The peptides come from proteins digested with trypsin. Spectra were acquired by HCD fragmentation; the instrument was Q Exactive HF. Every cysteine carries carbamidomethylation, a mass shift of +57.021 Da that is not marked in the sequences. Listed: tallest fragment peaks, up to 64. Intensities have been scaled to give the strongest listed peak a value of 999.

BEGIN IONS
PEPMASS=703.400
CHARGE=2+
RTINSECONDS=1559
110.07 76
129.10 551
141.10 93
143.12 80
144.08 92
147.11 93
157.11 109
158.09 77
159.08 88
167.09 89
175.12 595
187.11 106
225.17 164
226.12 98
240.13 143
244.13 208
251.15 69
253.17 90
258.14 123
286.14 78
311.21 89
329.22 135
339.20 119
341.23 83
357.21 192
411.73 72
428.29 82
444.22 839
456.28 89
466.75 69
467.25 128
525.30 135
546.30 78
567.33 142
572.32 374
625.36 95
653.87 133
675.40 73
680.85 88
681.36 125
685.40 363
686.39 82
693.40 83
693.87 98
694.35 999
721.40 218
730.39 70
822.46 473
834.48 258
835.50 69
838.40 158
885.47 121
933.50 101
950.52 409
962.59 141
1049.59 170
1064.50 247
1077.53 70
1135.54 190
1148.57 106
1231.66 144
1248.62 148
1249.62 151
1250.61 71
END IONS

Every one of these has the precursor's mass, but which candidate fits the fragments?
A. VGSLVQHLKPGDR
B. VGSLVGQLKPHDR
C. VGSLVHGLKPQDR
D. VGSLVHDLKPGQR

A fits best.

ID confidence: very high
Peak annotations:
imm. H	110.07
a_2	129.10
y_1-H2O	157.11
y_1-NH3	158.09
y_1	175.12
b_3-H2O	226.12
int GSL-H2O	240.13
b_3	244.13
int HL	251.15
int GSL	258.14
a_4	329.22
b_4-H2O	339.20
b_4	357.21
y_7²⁺	411.73
y_4	444.22
b_5	456.28
y_8-H2O²⁺	466.75
y_8-NH3²⁺	467.25
y_9²⁺	525.30
y_5	572.32
y_11²⁺	625.36
y_12²⁺	653.87
y_6	685.40
a_7	693.40
b_7	721.40
y_7	822.46
b_8	834.48
y_8-NH3	933.50
y_8	950.52
b_9	962.59
y_9	1049.59